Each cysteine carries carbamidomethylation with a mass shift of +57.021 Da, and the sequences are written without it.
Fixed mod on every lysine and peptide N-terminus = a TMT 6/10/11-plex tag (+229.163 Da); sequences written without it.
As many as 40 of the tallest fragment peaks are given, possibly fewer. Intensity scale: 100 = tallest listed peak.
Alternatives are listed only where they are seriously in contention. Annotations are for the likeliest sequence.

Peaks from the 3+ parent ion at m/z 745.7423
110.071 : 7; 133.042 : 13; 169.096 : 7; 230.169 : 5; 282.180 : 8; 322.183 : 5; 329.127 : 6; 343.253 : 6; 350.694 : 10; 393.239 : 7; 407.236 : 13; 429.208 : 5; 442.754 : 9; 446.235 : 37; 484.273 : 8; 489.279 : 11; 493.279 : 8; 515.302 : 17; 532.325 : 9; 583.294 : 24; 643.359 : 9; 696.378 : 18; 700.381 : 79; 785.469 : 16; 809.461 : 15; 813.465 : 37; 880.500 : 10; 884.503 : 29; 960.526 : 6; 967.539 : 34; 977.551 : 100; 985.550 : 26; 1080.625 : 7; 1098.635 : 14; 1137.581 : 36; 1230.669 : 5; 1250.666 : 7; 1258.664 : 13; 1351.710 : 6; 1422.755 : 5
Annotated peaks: 446.235 is y4, 583.294 is y5, 696.378 is y6, 809.461 is y7, 880.500 is y8, 977.551 is y9, 489.279 is y9^2+, 1137.581 is y10, 1250.666 is y11, 1351.710 is y12, 1422.755 is y13, 343.253 is b1, 515.302 is b3, 643.359 is b4, 700.381 is b5, 813.465 is b6, 884.503 is b7, 985.550 is b8, 1098.635 is b9, 1258.664 is b10, 429.208 is y4-NH3, 960.526 is y9-NH3, 967.539 is b8-H2O, 1080.625 is b9-H2O, 785.469 is a6, 1230.669 is a10, 169.096 is PA internal, 282.180 is PAL internal, 329.127 is CPA internal, 532.325 is PALLH internal, 110.071 is imm(H), 133.042 is imm(C(cam)), 230.169 is intact tag
Peptide call: LGDQGIATLCPALLHPSSR (99%)
Cleavages seen: 14 of 18 | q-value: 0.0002 | Species: Felis catus | Neutral mass: 2234.205 Da | Order taken from the database: G2-D3, P16-R19

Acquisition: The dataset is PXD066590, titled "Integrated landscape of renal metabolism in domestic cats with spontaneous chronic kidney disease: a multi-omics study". The biological material was derived from Felis catus. For digestion, trypsin was used. Data were collected on Orbitrap Fusion Lumos.